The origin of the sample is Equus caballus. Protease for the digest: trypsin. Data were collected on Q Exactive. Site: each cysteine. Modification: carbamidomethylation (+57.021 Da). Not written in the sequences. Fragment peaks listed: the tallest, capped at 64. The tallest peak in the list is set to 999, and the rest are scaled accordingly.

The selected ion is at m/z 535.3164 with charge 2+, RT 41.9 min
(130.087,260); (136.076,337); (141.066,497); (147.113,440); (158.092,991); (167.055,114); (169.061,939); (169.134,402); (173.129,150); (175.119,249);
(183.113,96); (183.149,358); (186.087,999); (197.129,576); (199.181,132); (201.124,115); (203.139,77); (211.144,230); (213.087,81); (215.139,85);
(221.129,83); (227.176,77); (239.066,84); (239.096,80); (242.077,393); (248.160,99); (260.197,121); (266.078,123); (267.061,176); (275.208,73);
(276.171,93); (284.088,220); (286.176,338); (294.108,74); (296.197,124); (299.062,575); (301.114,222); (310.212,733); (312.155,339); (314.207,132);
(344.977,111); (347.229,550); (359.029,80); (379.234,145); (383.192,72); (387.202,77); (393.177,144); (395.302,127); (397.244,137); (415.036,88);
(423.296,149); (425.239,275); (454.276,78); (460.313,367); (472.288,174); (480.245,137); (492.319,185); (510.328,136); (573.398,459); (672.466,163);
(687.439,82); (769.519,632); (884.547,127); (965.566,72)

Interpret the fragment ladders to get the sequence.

The precursor appears at m/z 535.3164 with charge 2+; its neutral mass is 1068.618 Da.

y ions: C-terminus first, starting mass water plus a proton (19.018):
y1 147.113: +128.095 = K
y2 260.197: +113.084 = L/I
y3 347.229: +87.032 = S
y4 460.313: +113.084 = L/I
y5 573.398: +113.085 = L/I
y6 672.466: +99.068 = V
y7 769.519: +97.053 = P
y8 884.547: +115.028 = D
Last y ion to MH+: 185.08 = a mass that would fit A + N, or G + Q

b ladder from the N-terminus, baseline proton = 1.007:
b2 186.087: +185.080 = a mass that would fit A + N, or G + Q
b3 301.114: +115.027 = D

Result: <gap 185.080>DPVLLSLK, incomplete where a mass is shown. Any L could be I.

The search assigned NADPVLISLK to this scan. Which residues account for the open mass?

185.080 Da is NA, whose residues add up to 185.080.
Calculated mass 1068.618 Da; observed 1068.618 Da.

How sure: confident
Annotated peaks: y1-NH3 at 130.087; y1 at 147.113; a2 at 158.092; b2-NH3 at 169.061; int PV-CO at 169.134; int IS-CO at 173.129; int IS-H2O at 183.113; b2 at 186.087; int PV at 197.129; int LI-CO at 199.181; int IS at 201.124; int DP at 213.087; int LI at 227.176; y2 at 260.197; b3-NH3 at 284.088; int LIS-H2O at 296.197; b3 at 301.114; int PVL at 310.212; int DPV at 312.155; int LIS at 314.207; y3 at 347.229; int ADPV at 383.192; int PVLI at 423.296; int DPVL at 425.239; y4 at 460.313; int PVLIS at 510.328; y5 at 573.398; y6 at 672.466; y7 at 769.519; y8 at 884.547